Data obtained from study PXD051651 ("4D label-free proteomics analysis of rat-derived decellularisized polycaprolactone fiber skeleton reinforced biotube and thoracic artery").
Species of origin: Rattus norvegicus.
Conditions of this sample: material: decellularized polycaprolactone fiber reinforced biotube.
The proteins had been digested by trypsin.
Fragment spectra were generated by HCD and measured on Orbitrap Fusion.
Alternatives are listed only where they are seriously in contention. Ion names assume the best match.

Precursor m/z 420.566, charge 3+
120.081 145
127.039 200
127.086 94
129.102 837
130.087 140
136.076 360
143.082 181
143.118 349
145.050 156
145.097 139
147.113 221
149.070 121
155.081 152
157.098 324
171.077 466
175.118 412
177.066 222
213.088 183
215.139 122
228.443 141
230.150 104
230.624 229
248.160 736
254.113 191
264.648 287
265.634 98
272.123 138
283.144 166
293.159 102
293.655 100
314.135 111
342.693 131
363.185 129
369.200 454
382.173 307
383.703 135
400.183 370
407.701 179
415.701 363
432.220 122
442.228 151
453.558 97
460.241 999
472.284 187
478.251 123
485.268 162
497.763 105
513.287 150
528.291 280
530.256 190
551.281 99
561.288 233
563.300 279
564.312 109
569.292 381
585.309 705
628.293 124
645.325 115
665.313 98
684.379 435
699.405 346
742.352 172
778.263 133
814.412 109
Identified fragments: 147.113 y1; 248.160 y2; 363.185 y3; 460.241 y4; 230.624 y4²⁺; 561.288 y5; 230.150 b2; 699.405 b6; 129.102 y1-H2O; 130.087 y1-NH3; 442.228 y4-H2O; 569.292 b5-NH3; 497.763 b9-H2O²⁺; 314.135 int(TPD)
Rank 1: KTLENLTPDTK (99%)
Mods: none | Explained intensity: 31% | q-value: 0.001 | Protein match: Collagen type XII alpha 1 chain (Col12a1, A0A0G2KAJ7) | Location: 777-787 | Protein's organism: Rattus norvegicus | Residues whose order the peaks leave open: K1-T2, L3-L6